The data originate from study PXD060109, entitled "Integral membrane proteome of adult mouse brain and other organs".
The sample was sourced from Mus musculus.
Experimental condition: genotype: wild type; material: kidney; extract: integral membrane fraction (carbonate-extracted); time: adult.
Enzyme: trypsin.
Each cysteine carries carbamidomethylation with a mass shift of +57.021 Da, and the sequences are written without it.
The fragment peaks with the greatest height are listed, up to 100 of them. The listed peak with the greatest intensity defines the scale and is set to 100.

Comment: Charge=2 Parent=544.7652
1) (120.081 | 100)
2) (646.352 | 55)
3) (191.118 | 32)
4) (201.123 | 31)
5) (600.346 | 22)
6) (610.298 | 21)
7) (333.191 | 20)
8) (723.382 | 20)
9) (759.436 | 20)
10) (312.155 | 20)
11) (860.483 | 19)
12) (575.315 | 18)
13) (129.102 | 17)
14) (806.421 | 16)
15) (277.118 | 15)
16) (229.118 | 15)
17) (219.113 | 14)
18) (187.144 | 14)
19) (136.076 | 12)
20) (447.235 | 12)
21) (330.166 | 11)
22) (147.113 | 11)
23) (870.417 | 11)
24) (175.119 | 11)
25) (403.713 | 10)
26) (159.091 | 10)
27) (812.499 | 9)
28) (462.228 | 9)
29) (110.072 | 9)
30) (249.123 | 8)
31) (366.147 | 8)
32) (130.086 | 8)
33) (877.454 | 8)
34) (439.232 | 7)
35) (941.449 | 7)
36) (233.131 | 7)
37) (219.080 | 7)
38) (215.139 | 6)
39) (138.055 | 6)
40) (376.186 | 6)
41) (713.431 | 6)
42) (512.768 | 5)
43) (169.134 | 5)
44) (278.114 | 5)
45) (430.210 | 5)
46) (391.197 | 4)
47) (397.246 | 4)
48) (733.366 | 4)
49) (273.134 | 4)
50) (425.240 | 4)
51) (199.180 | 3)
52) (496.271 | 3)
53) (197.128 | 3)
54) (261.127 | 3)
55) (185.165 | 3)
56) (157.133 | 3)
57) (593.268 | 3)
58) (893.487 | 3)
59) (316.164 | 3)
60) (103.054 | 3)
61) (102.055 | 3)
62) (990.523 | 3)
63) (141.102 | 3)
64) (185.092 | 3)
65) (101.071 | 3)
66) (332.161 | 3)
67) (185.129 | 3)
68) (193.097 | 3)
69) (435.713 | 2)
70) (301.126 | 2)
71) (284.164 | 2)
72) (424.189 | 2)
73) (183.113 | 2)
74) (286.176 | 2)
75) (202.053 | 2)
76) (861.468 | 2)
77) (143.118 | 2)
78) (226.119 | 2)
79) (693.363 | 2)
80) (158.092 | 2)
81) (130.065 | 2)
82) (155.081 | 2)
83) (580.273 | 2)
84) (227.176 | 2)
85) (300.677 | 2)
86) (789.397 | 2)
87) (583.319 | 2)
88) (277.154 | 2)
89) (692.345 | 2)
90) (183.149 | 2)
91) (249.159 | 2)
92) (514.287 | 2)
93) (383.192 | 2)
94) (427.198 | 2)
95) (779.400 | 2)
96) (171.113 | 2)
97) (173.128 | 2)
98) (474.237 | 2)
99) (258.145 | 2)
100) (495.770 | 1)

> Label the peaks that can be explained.
  147.113 y(1) +K
  333.191 y(2) +W
  447.235 y(3) +N
  610.298 y(4) +Y
  723.382 y(5) +I
  870.417 y(6) +M[+15.9949]
  435.713 y(6)^2
  941.449 y(7) +A
  219.113 b(2) +FA
  366.147 b(3) +M[+15.9949]
  129.102 y(1)-18
  130.086 y(1)-17
  316.164 y(2)-17
  430.210 y(3)-17
  593.268 y(4)-17
  806.421 y(6)-64
  403.713 y(6)-64^2
  427.198 y(6)-17^2
  877.454 y(7)-64
  692.345 b(6)-64
  191.118 a(2)
  512.768 parent-64^2
  332.161 internal AM[+15.9949]I
  391.197 internal IYN
  424.189 internal M[+15.9949]IY
  120.081 immonium F
  136.076 immonium Y
  159.091 immonium W

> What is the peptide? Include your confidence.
{"FAM[+15.9949]IYNWK": 0.99}
Probably co-isolated: FEVIPQSIR, 2+, precursor 544.81. Ions: y(1) 175.119, b(2) 277.118, b(3) 376.186, y(5) 600.346, y(6) 713.431, y(7) 812.499